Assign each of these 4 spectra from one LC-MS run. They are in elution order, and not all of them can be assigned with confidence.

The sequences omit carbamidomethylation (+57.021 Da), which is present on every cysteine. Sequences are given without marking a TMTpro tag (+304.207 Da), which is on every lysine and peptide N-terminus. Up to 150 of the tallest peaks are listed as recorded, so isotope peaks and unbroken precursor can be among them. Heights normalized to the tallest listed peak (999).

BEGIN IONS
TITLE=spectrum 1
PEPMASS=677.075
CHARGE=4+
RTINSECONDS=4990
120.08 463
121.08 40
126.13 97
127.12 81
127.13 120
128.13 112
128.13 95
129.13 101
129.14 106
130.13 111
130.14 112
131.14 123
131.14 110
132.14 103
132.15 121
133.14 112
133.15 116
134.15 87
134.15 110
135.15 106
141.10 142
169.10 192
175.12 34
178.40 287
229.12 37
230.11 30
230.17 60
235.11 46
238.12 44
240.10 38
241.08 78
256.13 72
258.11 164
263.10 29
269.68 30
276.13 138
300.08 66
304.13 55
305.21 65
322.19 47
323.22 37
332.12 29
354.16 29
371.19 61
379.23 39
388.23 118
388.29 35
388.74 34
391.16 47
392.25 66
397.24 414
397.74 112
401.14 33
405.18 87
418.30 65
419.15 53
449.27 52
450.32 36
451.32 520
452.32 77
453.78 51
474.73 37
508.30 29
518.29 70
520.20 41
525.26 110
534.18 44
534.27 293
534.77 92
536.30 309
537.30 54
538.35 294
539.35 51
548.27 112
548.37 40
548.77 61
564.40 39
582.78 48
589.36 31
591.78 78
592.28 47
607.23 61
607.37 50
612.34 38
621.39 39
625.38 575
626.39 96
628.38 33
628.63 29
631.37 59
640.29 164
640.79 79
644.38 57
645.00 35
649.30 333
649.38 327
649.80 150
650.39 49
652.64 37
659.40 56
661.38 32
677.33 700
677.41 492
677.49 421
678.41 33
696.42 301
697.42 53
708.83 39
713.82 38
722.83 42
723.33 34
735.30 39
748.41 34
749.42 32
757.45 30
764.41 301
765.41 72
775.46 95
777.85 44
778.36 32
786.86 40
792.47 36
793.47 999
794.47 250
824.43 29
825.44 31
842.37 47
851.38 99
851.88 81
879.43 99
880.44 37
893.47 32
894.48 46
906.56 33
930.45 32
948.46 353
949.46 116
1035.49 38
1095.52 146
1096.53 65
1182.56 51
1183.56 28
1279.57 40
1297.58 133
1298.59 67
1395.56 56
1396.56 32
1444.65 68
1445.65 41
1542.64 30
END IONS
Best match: SGSLDDS[Phospho]FSDFQELPASSK 99%
Fragment assignments: 451.32 (y1); 538.35 (y2); 269.68 (y2^2); 625.38 (y3); 696.42 (y4); 793.47 (y5); 397.24 (y5^2); 906.56 (y6); 453.78 (y6^2); 392.25 (b1); 449.27 (b2); 536.30 (b3); 649.38 (b4); 764.41 (b5); 879.43 (b6); 1395.56 (b10); 1542.64 (b11); 607.37 (y3-H2O); 678.41 (y4-H2O); 775.46 (y5-H2O); 388.23 (y5-H2O^2); 518.29 (b3-H2O); 631.37 (b4-H2O); 948.46 (b7-H3PO4); 1095.52 (b8-H3PO4); 1182.56 (b9-H3PO4); 1297.58 (b10-H3PO4); 1444.65 (b11-H3PO4); 508.30 (a3); 621.39 (a4); 141.10 (int(PA-CO)); 169.10 (int(PA)); 229.12 (int(LD)); 230.11 (int(QE-CO)); 235.11 (int(FS)); 238.12 (int(PAS-H2O)); 240.10 (int(QE-H2O)); 256.13 (int(PAS)); 258.11 (int(QE)); 263.10 (int(DF)); 276.13 (int(FQ)); 371.19 (int(QEL)); 391.16 (int(DFQ)); 405.18 (int(FQE)); 520.20 (int(DFQE)); 120.08 (immonium F); 305.21 (cleaved tag); 126.13 (reporter); 127.12 (reporter); 127.13 (reporter); 128.13 (reporter); 128.13 (reporter); 129.13 (reporter); 129.14 (reporter); 130.13 (reporter); 130.14 (reporter); 131.14 (reporter); 131.14 (reporter); 132.14 (reporter); 132.15 (reporter); 133.14 (reporter); 133.15 (reporter); 134.15 (reporter); 134.15 (reporter); 135.15 (reporter); 121.08 (immonium F 13C); 388.74 (y5-H2O^2 13C); 397.74 (y5^2 13C); 452.32 (y1 13C); 537.30 (b3 13C); 539.35 (y2 13C); 626.39 (y3 13C); 650.39 (b4 13C); 697.42 (y4 13C); 765.41 (b5 13C); 794.47 (y5 13C); 880.44 (b6 13C); 949.46 (b7-H3PO4 13C); 1096.53 (b8-H3PO4 13C); 1183.56 (b9-H3PO4 13C); 1298.59 (b10-H3PO4 13C); 1396.56 (b10 13C); 1445.65 (b11-H3PO4 13C)

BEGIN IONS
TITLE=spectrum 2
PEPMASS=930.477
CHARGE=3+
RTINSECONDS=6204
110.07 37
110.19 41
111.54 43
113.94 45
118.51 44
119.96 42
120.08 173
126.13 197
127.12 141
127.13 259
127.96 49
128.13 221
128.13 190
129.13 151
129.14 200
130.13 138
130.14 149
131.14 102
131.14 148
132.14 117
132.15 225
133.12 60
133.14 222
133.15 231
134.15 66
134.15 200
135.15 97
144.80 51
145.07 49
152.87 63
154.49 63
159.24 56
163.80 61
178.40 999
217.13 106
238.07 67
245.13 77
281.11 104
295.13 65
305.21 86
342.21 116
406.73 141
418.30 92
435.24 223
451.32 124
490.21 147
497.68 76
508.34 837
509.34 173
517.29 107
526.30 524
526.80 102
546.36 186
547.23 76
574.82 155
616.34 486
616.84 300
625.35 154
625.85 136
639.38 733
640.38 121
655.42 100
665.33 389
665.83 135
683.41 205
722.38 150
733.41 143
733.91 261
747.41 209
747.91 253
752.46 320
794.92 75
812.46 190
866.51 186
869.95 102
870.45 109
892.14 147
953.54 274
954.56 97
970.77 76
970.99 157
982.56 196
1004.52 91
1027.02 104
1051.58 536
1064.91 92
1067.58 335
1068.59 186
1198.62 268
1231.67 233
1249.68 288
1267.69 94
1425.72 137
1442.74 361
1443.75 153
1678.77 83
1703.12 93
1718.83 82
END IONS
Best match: LGAHEGLS[Phospho]PTPFMNSNLMGK 90%
Fragment assignments: 451.32 (y1); 508.34 (y2); 639.38 (y3); 752.46 (y4); 866.51 (y5); 953.54 (y6); 1067.58 (y7); 1198.62 (y8); 1442.74 (y10); 418.30 (b1); 546.36 (b3); 683.41 (b4); 342.21 (b4^2); 812.46 (b5); 406.73 (b5^2); 435.24 (b6^2); 982.56 (b7); 1425.72 (y10-NH3); 1051.58 (b8-H3PO4); 526.30 (b8-H3PO4^2); 574.82 (b9-H3PO4^2); 1249.68 (b10-H3PO4); 625.35 (b10-H3PO4^2); 665.33 (b10-H2O^2); 747.41 (b12-H3PO4^2); 869.95 (b14-H3PO4^2); 1027.02 (b17-H3PO4^2); 655.42 (a4); 954.56 (a7); 217.13 (int(PF-CO)); 245.13 (int(PF)); 490.21 (int(PFMN)); 110.07 (immonium H); 120.08 (immonium F); 305.21 (cleaved tag); 126.13 (reporter); 127.12 (reporter); 127.13 (reporter); 128.13 (reporter); 128.13 (reporter); 129.13 (reporter); 129.14 (reporter); 130.13 (reporter); 130.14 (reporter); 131.14 (reporter); 131.14 (reporter); 132.14 (reporter); 132.15 (reporter); 133.14 (reporter); 133.15 (reporter); 134.15 (reporter); 134.15 (reporter); 135.15 (reporter); 509.34 (y2 13C); 526.80 (b8-H3PO4^2 13C); 625.85 (b10-H3PO4^2 13C); 640.38 (y3 13C); 665.83 (b10-H2O^2 13C); 747.91 (b12-H3PO4^2 13C); 870.45 (b14-H3PO4^2 13C); 1068.59 (y7 13C); 1443.75 (y10 13C)

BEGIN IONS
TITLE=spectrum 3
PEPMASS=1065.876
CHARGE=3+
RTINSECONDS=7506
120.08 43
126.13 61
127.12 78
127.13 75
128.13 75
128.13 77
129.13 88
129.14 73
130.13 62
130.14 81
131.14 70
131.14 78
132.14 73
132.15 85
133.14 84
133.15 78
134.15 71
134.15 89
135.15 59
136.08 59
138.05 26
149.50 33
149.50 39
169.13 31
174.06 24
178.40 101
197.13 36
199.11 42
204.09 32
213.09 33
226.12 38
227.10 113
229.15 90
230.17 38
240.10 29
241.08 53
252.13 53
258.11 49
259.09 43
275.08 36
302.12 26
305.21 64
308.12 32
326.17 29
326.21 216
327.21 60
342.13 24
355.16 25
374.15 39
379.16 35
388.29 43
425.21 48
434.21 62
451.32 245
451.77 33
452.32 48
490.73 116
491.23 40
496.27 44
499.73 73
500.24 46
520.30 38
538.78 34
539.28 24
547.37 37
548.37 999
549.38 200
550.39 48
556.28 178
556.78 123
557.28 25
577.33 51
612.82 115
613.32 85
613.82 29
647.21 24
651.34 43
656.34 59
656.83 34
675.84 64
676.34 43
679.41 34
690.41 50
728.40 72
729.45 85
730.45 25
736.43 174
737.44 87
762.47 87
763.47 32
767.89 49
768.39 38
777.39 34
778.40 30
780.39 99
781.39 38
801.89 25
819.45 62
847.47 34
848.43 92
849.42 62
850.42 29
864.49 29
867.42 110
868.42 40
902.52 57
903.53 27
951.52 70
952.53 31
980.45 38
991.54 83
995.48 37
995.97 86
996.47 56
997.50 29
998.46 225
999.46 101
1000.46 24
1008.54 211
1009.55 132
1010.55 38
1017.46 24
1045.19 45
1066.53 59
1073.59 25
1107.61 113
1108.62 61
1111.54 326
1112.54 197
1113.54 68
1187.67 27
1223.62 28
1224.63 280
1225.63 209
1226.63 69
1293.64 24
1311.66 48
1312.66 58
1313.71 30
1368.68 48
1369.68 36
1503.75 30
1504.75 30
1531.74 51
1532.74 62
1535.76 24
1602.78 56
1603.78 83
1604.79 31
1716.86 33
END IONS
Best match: SQMESMLISGYALNCVVGSQGMPK 99%
Fragment assignments: 451.32 (y1); 548.37 (y2); 679.41 (y3); 736.43 (y4); 864.49 (y5); 951.52 (y6); 1008.54 (y7); 1107.61 (y8); 520.30 (b2); 651.34 (b3); 780.39 (b4); 867.42 (b5); 998.46 (b6); 1111.54 (b7); 1224.63 (b8); 1311.66 (b9); 1368.68 (b10); 1531.74 (b11); 1602.78 (b12); 847.47 (y5-NH3); 980.45 (b6-H2O); 1293.64 (b9-H2O); 1503.75 (a11); 275.08 (int(NC)); 308.12 (int(SGY)); 374.15 (int(NCV)); 379.16 (int(SGYA)); 136.08 (immonium Y); 305.21 (cleaved tag); 126.13 (reporter); 127.12 (reporter); 127.13 (reporter); 128.13 (reporter); 128.13 (reporter); 129.13 (reporter); 129.14 (reporter); 130.13 (reporter); 130.14 (reporter); 131.14 (reporter); 131.14 (reporter); 132.14 (reporter); 132.15 (reporter); 133.14 (reporter); 133.15 (reporter); 134.15 (reporter); 134.15 (reporter); 135.15 (reporter); 452.32 (y1 13C); 549.38 (y2 13C); 737.44 (y4 13C); 781.39 (b4 13C); 868.42 (b5 13C); 952.53 (y6 13C); 999.46 (b6 13C); 1009.55 (y7 13C); 1010.55 (y7 13C2); 1108.62 (y8 13C); 1112.54 (b7 13C); 1113.54 (b7 13C2); 1225.63 (b8 13C); 1226.63 (b8 13C2); 1312.66 (b9 13C); 1369.68 (b10 13C); 1504.75 (a11 13C); 1532.74 (b11 13C); 1603.78 (b12 13C); 1604.79 (b12 13C2)

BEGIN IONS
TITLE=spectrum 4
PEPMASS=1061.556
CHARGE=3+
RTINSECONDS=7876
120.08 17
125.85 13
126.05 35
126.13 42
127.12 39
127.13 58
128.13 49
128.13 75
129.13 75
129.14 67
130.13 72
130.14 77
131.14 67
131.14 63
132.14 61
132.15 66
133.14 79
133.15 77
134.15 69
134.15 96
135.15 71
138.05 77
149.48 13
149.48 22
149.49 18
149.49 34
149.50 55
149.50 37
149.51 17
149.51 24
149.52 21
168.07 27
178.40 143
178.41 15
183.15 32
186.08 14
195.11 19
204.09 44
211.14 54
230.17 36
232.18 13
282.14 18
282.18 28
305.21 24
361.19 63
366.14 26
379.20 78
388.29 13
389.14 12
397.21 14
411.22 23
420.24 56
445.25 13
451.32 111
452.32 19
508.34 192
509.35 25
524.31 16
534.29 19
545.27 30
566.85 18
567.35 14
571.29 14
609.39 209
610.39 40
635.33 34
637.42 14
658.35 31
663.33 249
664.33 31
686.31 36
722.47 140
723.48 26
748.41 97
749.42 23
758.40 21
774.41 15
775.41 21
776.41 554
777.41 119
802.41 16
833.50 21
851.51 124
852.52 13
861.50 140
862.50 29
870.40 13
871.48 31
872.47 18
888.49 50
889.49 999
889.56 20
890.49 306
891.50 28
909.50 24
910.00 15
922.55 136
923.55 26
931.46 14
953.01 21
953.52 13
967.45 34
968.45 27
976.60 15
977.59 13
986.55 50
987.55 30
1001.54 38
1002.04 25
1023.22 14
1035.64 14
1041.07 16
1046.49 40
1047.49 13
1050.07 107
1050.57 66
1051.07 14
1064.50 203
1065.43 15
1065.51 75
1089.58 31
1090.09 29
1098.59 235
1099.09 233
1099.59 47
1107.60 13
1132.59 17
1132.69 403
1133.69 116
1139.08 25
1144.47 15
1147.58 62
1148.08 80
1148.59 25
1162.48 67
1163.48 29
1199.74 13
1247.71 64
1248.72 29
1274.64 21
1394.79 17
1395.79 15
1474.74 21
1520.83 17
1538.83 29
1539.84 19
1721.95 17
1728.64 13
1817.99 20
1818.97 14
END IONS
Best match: DNELLPPPS[Phospho]PSLGSFDPLAELTGK 55% / DNELLPPPSPS[Phospho]LGSFDPLAELTGK 35% / DNELLPPPSPSLGS[Phospho]FDPLAELTGK 10%
Fragment assignments for the leading candidate: 451.32 (y1); 508.34 (y2); 609.39 (y3); 722.47 (y4); 851.51 (y5); 922.55 (y6); 1035.64 (y7); 1132.69 (y8); 566.85 (y8^2); 1247.71 (y9); 1394.79 (y10); 1538.83 (y12); 1147.58 (y19^2); 420.24 (b1); 534.29 (b2); 663.33 (b3); 776.41 (b4); 889.49 (b5); 986.55 (b6); 833.50 (y5-H2O); 1520.83 (y12-H2O); 1817.99 (y15-H2O); 1818.97 (y15-NH3); 909.50 (y15-H2O^2); 953.01 (y16-H3PO4^2); 1001.54 (y17-H3PO4^2); 1050.07 (y18-H3PO4^2); 1098.59 (y19-H3PO4^2); 1139.08 (y19-NH3^2); 758.40 (b4-H2O); 871.48 (b5-H2O); 872.47 (b5-NH3); 635.33 (a3); 748.41 (a4); 861.50 (a5); 183.15 (int(LP-CO)); 195.11 (int(PP)); 211.14 (int(LP)); 282.18 (int(PLA)); 397.21 (int(DPLA)); 411.22 (int(PLAE)); 524.31 (int(PLAEL)); 120.08 (immonium F); 305.21 (cleaved tag); 126.13 (reporter); 127.12 (reporter); 127.13 (reporter); 128.13 (reporter); 128.13 (reporter); 129.13 (reporter); 129.14 (reporter); 130.13 (reporter); 130.14 (reporter); 131.14 (reporter); 131.14 (reporter); 132.14 (reporter); 132.15 (reporter); 133.14 (reporter); 133.15 (reporter); 134.15 (reporter); 134.15 (reporter); 135.15 (reporter); 452.32 (y1 13C); 509.35 (y2 13C); 567.35 (y8^2 13C); 610.39 (y3 13C); 664.33 (b3 13C); 723.48 (y4 13C); 749.42 (a4 13C); 777.41 (b4 13C); 852.52 (y5 13C); 862.50 (a5 13C); 890.49 (b5 13C); 891.50 (b5 13C2); 910.00 (y15-H2O^2 13C); 923.55 (y6 13C); 953.52 (y16-H3PO4^2 13C); 987.55 (b6 13C); 1002.04 (y17-H3PO4^2 13C); 1050.57 (y18-H3PO4^2 13C); 1051.07 (y18-H3PO4^2 13C2); 1099.09 (y19-H3PO4^2 13C); 1099.59 (y19-H3PO4^2 13C2); 1133.69 (y8 13C); 1148.08 (y19^2 13C); 1148.59 (y19^2 13C2); 1248.72 (y9 13C); 1395.79 (y10 13C); 1539.84 (y12 13C)

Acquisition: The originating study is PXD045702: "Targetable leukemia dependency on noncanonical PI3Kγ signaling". The biological source of the sample is Homo sapiens. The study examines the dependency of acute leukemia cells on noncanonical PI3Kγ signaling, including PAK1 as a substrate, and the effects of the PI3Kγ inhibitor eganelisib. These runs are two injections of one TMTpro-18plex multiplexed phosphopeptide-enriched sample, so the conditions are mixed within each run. Urea lysis, reduction/alkylation, LysC/trypsin digestion, TMTpro-18plex labelling, Fe-NTA phosphopeptide enrichment (mini-phos), StageTip desalting; nanoLC on Accucore C18 column, Orbitrap Fusion Lumos with FAIMSpro, high-resolution MS2. Recorded for this sample: extract: phosphopeptide enrichment (Fe-NTA). The peptides result from digestion with trypsin. Fragment spectra were generated by HCD and measured on Orbitrap Fusion Lumos.